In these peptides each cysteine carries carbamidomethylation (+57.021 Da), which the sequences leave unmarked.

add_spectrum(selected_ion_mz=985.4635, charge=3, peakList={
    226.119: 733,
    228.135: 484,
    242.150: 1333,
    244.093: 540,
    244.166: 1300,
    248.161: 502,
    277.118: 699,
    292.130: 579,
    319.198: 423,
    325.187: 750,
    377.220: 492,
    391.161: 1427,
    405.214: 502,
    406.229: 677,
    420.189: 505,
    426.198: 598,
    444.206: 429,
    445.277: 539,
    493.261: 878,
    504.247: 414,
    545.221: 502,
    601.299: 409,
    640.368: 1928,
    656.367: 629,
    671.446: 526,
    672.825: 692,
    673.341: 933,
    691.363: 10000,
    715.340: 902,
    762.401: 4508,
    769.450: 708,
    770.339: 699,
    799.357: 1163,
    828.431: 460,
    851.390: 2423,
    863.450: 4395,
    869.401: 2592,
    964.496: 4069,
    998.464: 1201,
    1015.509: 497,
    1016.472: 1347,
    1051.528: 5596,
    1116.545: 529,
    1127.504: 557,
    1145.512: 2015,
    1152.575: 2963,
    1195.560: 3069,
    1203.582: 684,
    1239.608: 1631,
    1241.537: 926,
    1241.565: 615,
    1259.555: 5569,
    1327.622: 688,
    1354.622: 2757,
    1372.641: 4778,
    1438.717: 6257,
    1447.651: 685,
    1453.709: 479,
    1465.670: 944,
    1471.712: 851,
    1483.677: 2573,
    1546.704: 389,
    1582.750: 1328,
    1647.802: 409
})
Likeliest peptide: EGDDKPQVFENIVS[+27.9949]ESTSTTAPTSSATK (good, 85%)
PTMs: formylation on S14
Molecular formula: C123H196N32O52
Error: +0.4 ppm
Explained intensity: 74%
Bonds covered: 19 of 27
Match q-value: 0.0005
From protein: Uncharacterized protein (SMACR_01282, A0A8S8ZXI4)
Location: 586-613
Neutral mass: 2953.369 Da
Stretches of unproven order: E1-K5, P6-Q7, S14-E15, P22-T23, T27-K28
Labelled peaks: {"internal PQ": 226.119, "internal QV": 228.135, "internal EN": 244.093, "y2": 248.161, "internal FE": 277.118, "y3": 319.198, "internal PQV": 325.187, "internal FEN": 391.161, "y4": 406.229, "b8-H2O 2+": 426.198, "internal PTSSA": 444.206, "y5": 493.261, "internal QVFE": 504.247, "b5": 545.221, "internal PQVFE": 601.299, "y7": 691.363, "internal PQVFEN": 715.340, "y8": 762.401, "b7": 770.339, "b8-H2O": 851.390, "y9": 863.450, "b8": 869.401, "y10": 964.496, "b9-H2O": 998.464, "b9": 1016.472, "y11": 1051.528, "b10-H2O": 1127.504, "b10": 1145.512, "y12": 1152.575, "y13": 1239.608, "b11-H2O": 1241.537, "b11": 1259.555, "b12-H2O": 1354.622, "b12": 1372.641, "b13-H2O": 1453.709, "y15-H2O": 1465.670, "b13": 1471.712, "y15": 1483.677, "y16": 1582.750}

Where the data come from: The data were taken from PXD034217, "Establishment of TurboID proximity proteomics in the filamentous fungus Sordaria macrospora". Organism: Sordaria macrospora. Conditions of this sample: material: mycelium; medium: Sordaria Westergaard's medium with 50 nM biotin and 40 mg/L arginine; time: 4 days growth; treatment: biotin boost 10 µM, 30 min; extract: biotin affinity purification (Strep-Tactin). Digestion of the proteins employed trypsin. The experiment used Q Exactive HF as its mass spectrometer. Processing: isotope clusters collapsed and converted to charge 1; other peaks left as measured.